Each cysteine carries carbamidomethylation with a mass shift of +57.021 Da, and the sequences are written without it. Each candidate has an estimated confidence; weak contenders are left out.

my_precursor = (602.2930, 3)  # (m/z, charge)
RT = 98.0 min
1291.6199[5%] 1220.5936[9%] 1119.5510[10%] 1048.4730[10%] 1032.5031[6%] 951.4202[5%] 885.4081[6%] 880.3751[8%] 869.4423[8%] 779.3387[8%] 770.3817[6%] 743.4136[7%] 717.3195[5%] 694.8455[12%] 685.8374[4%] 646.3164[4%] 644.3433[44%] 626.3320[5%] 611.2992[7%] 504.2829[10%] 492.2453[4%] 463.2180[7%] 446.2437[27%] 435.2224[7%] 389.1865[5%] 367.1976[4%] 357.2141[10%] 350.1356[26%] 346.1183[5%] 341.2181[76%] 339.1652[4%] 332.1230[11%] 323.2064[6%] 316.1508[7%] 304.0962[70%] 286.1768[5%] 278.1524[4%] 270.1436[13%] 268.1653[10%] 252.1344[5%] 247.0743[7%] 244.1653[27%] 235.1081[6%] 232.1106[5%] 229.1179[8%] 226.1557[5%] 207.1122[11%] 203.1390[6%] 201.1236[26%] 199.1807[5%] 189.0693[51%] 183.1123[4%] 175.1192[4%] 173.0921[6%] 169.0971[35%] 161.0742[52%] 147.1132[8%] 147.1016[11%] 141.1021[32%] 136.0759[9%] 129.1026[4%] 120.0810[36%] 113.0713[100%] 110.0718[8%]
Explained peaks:
| m/z | ion |
|---|---|
| 110.0718 | imm. H |
| 129.1026 | y1-H2O |
| 136.0759 | imm. Y |
| 141.1021 | int PA-CO |
| 147.1132 | y1 |
| 161.0742 | a2 |
| 169.0971 | int PA |
| 173.0921 | int AT |
| 189.0693 | b2 |
| 201.1236 | int DL-CO |
| 226.1557 | y2-H2O |
| 229.1179 | int DL |
| 244.1653 | y2 |
| 247.0743 | int MD |
| 252.1344 | int PAT-H2O |
| 270.1436 | int PAT |
| 304.0962 | b3 |
| 323.2064 | y3-H2O |
| 341.2181 | y3 |
| 435.2224 | y7^2+ |
| 504.2829 | y4 |
| 646.3164 | y11^2+ |
| 685.8374 | y12-H2O^2+ |
| 694.8455 | y12^2+ |
| 770.3817 | y6 |
| 869.4423 | y7 |
| 1032.5031 | y8 |
| 1119.5510 | y9 |
| 1220.5936 | y10 |
| 1291.6199 | y11 |
Sequence: GMDLPATSYVEHYPPK 99%
Chemical formula: C82H121N19O25S
Calculated mass: 1803.8502 Da
Error: +3.9 ppm
Source protein: Uncharacterized protein (CHLRE_12g545850v5, A8IY81)
Measured neutral mass: 1803.857 Da

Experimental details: Source species: Chlamydomonas reinhardtii. The sample: strain: 21gr (CC-1690, mt+); genotype: wild type; material: cilia. Enzyme: trypsin. Note that the data were acquired on Q Exactive HF with HCD fragmentation.